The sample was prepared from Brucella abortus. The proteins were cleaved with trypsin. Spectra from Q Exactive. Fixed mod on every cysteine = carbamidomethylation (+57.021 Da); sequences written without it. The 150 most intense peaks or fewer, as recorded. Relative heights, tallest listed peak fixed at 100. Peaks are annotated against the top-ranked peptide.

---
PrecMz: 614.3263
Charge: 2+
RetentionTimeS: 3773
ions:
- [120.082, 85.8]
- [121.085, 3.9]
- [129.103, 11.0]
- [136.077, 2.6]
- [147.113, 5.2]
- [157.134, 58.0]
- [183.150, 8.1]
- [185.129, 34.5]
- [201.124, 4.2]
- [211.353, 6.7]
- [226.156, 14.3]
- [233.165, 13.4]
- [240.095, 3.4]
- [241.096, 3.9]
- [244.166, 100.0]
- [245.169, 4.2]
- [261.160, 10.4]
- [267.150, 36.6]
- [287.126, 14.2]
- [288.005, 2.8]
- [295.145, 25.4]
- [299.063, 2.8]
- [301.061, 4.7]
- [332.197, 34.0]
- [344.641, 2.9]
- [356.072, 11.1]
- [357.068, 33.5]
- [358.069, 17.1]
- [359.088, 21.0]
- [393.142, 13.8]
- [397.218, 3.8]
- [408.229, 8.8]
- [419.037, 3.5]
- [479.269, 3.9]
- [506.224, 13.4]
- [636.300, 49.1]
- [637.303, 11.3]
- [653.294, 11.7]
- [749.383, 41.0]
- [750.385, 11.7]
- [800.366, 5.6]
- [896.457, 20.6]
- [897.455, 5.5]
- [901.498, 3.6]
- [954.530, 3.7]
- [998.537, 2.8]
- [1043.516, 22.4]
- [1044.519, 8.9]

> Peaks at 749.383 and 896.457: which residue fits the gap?
Taking the difference yields 147.074, in agreement with phenylalanine (F), residue mass 147.068.

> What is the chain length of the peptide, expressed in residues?
Peptide length = 11 residues.

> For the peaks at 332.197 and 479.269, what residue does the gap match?
Gap: 147.072 | Match: phenylalanine (F) | Residue mass: 147.068

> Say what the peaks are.
120.082 -> F immonium, 121.085 -> F immonium iso1, 129.103 -> y1-H2O, 136.077 -> Y immonium, 147.113 -> y1, 157.134 -> a2, 185.129 -> b2, 226.156 -> y2-H2O, 233.165 -> internal-IF-CO, 244.166 -> y2, 245.169 -> y2 iso1, 261.160 -> internal-IF, 267.150 -> internal-FF-CO, 295.145 -> internal-FF, 332.197 -> b3, 393.142 -> internal-GGYD, 408.229 -> internal-IFF, 479.269 -> b4, 636.300 -> y6, 637.303 -> y6 iso1, 749.383 -> y7, 750.385 -> y7 iso1, 896.457 -> y8, 897.455 -> y8 iso1, 1043.516 -> y9, 1044.519 -> y9 iso1

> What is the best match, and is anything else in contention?
AIFFIGGYDPK
Chance of being right: 99%

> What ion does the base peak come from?
The signal at m/z 244.166 corresponds to y2, namely the last 2 residues (PK), charge 1+.

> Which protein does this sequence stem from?
Lipase (BruAb2_0923, Q576X5), residues 9 to 19.

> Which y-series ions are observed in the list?
y1, y2, y6, y7, y8 and y9.